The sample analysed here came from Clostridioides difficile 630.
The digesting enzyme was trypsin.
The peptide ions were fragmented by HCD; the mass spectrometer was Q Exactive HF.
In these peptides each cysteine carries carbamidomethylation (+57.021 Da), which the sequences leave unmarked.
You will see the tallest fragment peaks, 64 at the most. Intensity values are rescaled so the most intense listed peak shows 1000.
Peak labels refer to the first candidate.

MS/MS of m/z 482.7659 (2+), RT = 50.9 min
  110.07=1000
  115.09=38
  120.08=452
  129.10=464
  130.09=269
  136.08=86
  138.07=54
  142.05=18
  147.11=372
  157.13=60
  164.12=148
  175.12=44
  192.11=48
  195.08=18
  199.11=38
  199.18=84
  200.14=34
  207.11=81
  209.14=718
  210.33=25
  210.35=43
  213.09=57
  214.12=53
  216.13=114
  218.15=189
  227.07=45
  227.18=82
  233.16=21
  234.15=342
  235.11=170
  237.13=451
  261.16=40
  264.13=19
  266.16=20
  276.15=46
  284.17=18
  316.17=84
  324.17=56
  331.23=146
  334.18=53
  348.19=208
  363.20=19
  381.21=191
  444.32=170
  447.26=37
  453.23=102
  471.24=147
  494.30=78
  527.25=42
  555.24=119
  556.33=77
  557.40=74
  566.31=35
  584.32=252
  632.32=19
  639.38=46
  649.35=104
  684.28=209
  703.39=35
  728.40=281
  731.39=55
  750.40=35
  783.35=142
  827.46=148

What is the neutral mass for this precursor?
963.517 Da, i.e. (m/z − 1.00728) × 2.

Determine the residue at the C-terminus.
K = lysine.

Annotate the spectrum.
147.11 is y1 +K; 234.15 is y2 +S; 381.21 is y3 +F; 494.30 is y4 +L; 728.40 is y6 +SF; 827.46 is y7 +V; 237.13 is b2 +HV; 324.17 is b3 +S; 471.24 is b4 +F; 584.32 is b5 +L; 731.39 is b6 +F; 129.10 is y1-H2O; 130.09 is y1-NH3; 216.13 is y2-H2O; 363.20 is y3-H2O; 453.23 is b4-H2O; 566.31 is b5-H2O; 209.14 is a2; 556.33 is a5; 703.39 is a6; 207.11 is internal SF-CO; 233.16 is internal FL-CO; 235.11 is internal SF; 261.16 is internal FL; 316.17 is internal VSF-H2O; 334.18 is internal VSF; 348.19 is internal SFL; 447.26 is internal VSFL; 110.07 is immonium H; 120.08 is immonium F

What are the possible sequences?
HVSFLFSK
Match probability: 99%

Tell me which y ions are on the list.
y1, y2, y3, y4, y6 and y7.

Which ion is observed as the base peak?
mz=110.07; ion=immonium H; description=the immonium ion of histidine